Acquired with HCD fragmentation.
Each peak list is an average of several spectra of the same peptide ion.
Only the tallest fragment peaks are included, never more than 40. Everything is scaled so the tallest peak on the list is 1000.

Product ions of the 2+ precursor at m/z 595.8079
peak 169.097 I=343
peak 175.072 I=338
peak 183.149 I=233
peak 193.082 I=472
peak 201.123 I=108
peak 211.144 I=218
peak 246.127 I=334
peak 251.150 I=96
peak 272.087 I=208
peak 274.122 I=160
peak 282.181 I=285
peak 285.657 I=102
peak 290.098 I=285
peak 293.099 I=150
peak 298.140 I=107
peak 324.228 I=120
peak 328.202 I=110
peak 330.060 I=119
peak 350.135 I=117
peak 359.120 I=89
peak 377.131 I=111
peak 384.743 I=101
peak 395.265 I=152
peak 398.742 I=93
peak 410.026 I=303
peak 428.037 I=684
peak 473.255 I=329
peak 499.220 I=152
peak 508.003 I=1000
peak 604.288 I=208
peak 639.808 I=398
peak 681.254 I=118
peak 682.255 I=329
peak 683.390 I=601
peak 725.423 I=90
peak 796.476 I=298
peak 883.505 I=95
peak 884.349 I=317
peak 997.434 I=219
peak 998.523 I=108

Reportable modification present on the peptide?
Yes. Modification list: carbamidomethylation on C1.

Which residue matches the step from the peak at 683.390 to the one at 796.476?
The difference is 113.086, which corresponds to leucine or isoleucine (L/I), residue mass 113.084.

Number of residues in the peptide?
11 amino acid residues.

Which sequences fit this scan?
C(+57.02)LKAPILSDSS, near certain

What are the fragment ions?
y2 = 193.082; b2 = 274.122; b4 = 473.255; b5(2+) = 285.657; b6 = 683.390; b7 = 796.476; b7(2+) = 398.742; b8 = 883.505; b9 = 998.523; y2-H2O = 175.072; y3-H2O = 290.098; y4-H2O = 377.131; a2 = 246.127; API internal = 282.181; PIL internal = 324.228; APIL internal = 395.265

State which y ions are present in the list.
y2.

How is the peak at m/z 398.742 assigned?
At m/z 398.742 the ion is b7(2+), which denotes the first 7 residues (CLKAPIL), charge 2+.